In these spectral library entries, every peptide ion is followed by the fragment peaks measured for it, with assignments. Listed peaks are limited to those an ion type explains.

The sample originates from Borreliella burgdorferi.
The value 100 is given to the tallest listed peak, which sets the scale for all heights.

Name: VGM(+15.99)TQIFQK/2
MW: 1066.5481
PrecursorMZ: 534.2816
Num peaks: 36
84.045 31 immonium Q-NH3
84.082 19 immonium K-NH3
86.097 51 immonium L/I
101.072 38 immonium Q
120.082 25 immonium F
129.104 56 a2
130.088 29 y1-NH3
147.114 66 y1
157.099 42 b2
205.066 21 internal GM(+15.99)
212.105 9 internal TQ-H2O
230.116 25 internal TQ
240.137 21 b3-CH4SO
249.093 9 internal M(+15.99)T
257.164 23 y2-H2O
258.147 50 y2-NH3
275.174 37 y2
276.137 25 a3
304.136 23 b3
306.115 9 internal GM(+15.99)T
341.186 11 b4-CH4SO
343.201 14 internal TQI
422.244 96 y3
447.237 13 y7-H2O^2
475.747 12 y8-H2O^2
502.279 56 precursor-CH4SO^2
646.365 21 y5-NH3
663.389 33 y5
746.427 14 y6-H2O
747.418 9 y6-NH3
764.438 100 y6
847.476 22 y7-CH4SO
904.498 79 y8-CH4SO
911.475 22 y7
950.487 12 y8-H2O
968.497 79 y8
Probability: 99%

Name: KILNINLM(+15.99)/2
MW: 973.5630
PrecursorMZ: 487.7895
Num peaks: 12
84.081 55 immonium K-NH3
86.097 100 immonium L/I
87.056 14 immonium N
166.054 59 y1
215.140 10 y2-CH4SO
226.156 8 b4-H2O^2
279.138 24 y2
355.272 8 b3
452.286 11 b4-NH3
582.399 8 b5
679.417 8 b6-NH3
696.442 12 b6
Probability: 99%